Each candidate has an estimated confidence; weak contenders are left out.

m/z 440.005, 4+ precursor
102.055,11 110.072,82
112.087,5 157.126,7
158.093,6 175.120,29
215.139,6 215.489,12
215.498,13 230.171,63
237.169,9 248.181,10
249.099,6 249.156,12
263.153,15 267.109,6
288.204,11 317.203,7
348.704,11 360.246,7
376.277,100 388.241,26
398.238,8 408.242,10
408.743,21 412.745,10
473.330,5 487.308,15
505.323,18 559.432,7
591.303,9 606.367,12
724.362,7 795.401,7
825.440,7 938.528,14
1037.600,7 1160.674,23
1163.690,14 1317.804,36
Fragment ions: y(1) (376.277); y(2) (505.323); y(3) (606.367); b(5)^2 (412.745); b(6) (938.528); b(7) (1037.600); y(2)-H2O (487.308); a(2) (215.139); E immonium (102.055); H immonium (110.072); tag ion (230.171)
Matches:
- LEHSK[+229.1629]NVNTEK[+229.1629]	99%
Theoretical neutral mass: 1755.9885 Da
Backbone bonds with an ion: 6 of 10
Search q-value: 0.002
Protein: Eukaryotic translation initiation factor 5B (EIF5B, O60841)
Species: Homo sapiens
Neutral mass: 1755.991 Da

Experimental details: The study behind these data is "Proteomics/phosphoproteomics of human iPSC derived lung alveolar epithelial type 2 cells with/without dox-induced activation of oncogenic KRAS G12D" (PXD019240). The specimen is from Homo sapiens. Experimental condition: strain: iPSC line with NKX2-1 GFP and SFTPC tdTomato reporters; material: iPSC-derived alveolar epithelial type 2 cells; genotype: doxycycline-inducible KRAS G12D in AAVS1; extract: whole proteome; tmt mix: doxycycline vs vehicle. Digestion: trypsin. Mass spectrometer used: Q Exactive HF-X. Charge deconvolution was applied to those fragments whose charge was readable.